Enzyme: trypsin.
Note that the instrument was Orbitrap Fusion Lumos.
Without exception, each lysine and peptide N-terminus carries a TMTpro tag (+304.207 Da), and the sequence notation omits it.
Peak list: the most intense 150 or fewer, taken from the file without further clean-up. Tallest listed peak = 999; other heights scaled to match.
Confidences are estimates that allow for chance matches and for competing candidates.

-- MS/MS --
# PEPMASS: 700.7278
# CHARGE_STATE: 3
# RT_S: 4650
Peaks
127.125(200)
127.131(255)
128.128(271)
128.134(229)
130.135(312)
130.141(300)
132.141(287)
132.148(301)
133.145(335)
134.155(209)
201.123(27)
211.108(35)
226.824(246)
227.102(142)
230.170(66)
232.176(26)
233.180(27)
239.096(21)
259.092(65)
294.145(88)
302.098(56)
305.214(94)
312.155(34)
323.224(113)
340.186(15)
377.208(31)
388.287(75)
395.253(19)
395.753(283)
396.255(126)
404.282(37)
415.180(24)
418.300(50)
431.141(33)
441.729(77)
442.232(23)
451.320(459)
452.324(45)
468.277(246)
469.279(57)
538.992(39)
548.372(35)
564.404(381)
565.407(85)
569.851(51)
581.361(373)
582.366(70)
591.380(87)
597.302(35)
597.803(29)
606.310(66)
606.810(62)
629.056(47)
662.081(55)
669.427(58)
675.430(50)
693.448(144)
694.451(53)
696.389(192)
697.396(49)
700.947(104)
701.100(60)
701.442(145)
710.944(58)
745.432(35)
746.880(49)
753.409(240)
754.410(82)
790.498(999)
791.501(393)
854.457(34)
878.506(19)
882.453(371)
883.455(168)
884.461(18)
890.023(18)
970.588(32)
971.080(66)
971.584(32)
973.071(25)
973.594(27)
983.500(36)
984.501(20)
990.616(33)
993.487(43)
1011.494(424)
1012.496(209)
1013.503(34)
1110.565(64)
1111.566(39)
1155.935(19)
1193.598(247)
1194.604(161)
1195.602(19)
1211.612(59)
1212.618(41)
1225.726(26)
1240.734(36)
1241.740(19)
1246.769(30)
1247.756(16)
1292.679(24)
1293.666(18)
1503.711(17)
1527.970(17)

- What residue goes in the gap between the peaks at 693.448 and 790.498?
  The step is 97.050; proline (P) has residue mass 97.053 and matches it.

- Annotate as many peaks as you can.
  y4 (790.498), y1 (451.320), b6 (1011.494), y4 iso1 (791.501), y2 (564.404), b2 (581.361), b5 (882.453), reporter (133.145), reporter (130.135), reporter (132.148), reporter (130.141), reporter (132.141), y4²⁺ (395.753), reporter (128.128), reporter (127.131), b8-H2O (1193.598), b1 (468.277), b4 (753.409), reporter (128.134), reporter (134.155), b6 iso1 (1012.496), reporter (127.125), b3 (696.389), b5 iso1 (883.455), b8-H2O iso1 (1194.604), y3 (693.448), internal PE (227.102), y4²⁺ iso1 (396.255), intact tag (305.214), y2 iso1 (565.407), b4 iso1 (754.410), b2 iso1 (582.366), internal EE (259.092), b7 (1110.565), b8 (1211.612), b1 iso1 (469.279), internal N(deam)GE (302.098), y3 iso1 (694.451), y3-H2O (675.430), b3 iso1 (697.396), y1 iso1 (452.324), b6-H2O (993.487), b8 iso1 (1212.618), b7 iso1 (1111.566), a6 (983.500), b6 iso2 (1013.503), a5 (854.457), y6 (990.616), internal N(deam)GEE (431.141), internal VT (201.123), y6-NH3 (973.594), b9-H2O (1292.679), internal LN(deam)GE (415.180), a6 iso1 (984.501), b8-H2O iso2 (1195.602), b5 iso2 (884.461), internal PEL (340.186)

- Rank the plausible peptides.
  YLN(deam)GEEVTVPELK
Posterior probability: 0.99

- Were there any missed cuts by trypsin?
  It has none.

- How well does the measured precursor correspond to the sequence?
  The calculated m/z comes out at 700.7289, for an error of -1.5 ppm.